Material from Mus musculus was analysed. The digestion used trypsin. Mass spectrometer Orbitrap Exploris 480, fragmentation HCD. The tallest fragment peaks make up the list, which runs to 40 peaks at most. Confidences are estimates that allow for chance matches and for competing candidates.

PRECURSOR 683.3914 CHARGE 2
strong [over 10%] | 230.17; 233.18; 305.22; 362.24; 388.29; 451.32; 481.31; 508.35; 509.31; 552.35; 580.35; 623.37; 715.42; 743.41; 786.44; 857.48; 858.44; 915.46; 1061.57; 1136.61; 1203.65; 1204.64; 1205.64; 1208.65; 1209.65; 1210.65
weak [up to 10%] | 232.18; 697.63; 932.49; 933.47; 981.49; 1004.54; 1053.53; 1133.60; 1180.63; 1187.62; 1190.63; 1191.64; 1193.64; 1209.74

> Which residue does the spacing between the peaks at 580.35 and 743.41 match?
It works out to 163.06, which fits tyrosine (Y) (residue mass 163.06).

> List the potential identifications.
  (+304.21)-GFAYDGK(+304.21) - near certain, 99%

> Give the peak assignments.
451.32	y1
508.35	y2
623.37	y3
786.44	y4
857.48	y5
1004.54	y6
362.24	b1
509.31	b2
580.35	b3
743.41	b4
858.44	b5
915.46	b6
481.31	a2
552.35	a3
715.42	a4
305.22	tag ion

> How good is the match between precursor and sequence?
Compared with the calculated m/z (683.3865), the error amounts to +7.1 ppm.

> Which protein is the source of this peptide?
Neurolysin, mitochondrial (Nln, Q91YP2), residues 349 to 355.